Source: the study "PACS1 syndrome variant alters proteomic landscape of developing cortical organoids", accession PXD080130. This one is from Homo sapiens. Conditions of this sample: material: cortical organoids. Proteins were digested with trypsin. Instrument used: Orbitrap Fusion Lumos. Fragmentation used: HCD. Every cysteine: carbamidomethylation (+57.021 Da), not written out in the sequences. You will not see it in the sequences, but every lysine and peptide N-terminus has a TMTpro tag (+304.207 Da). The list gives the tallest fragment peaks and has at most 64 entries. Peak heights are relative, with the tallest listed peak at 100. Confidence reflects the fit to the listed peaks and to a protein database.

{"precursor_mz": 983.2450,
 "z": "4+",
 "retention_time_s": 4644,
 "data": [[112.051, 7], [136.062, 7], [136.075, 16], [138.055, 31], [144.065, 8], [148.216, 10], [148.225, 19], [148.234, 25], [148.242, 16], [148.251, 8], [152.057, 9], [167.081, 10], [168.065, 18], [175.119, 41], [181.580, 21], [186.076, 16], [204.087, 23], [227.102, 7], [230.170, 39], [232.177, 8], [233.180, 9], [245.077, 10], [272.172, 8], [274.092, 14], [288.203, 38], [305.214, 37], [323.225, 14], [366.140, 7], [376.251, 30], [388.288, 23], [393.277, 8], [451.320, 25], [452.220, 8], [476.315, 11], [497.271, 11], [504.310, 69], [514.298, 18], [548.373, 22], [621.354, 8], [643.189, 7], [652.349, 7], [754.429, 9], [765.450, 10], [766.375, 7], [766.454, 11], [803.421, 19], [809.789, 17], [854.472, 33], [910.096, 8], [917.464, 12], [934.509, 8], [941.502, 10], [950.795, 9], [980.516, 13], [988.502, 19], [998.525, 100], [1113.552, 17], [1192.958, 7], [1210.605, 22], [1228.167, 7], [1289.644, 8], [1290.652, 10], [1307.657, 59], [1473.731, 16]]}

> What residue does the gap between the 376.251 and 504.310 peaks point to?
Gap 128.059: glutamine (Q), residue mass 128.059.

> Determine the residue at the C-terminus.
Arginine, symbol R.

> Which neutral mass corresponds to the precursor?
Using (m/z − 1.00728) × 4, the mass is 3928.951 Da.

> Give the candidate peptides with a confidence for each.
AQPSDNAPAKGNKS[+79.9663]PS[+79.9663]PPDGSPAATPEIR
Match probability: 0.99

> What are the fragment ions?
y1 (175.119) | y2 (288.203) | y4 (514.298) | y8 (854.472) | y9 (941.502) | y10 (998.525) | y11 (1113.552) | y12 (1210.605) | y13 (1307.657) | b1 (376.251) | b2 (504.310) | b5 (803.421) | b6 (917.464) | b7 (988.502) | y4-NH3 (497.271) | y10-H2O (980.516) | y13-H2O (1289.644) | y15-H3PO4 (1473.731) | a2 (476.315) | PE internal (227.102) | tag ion (305.214) | y13-H2O M+1 (1290.652)

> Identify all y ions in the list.
y1, y2, y4, y8, y9, y10, y11, y12 and y13.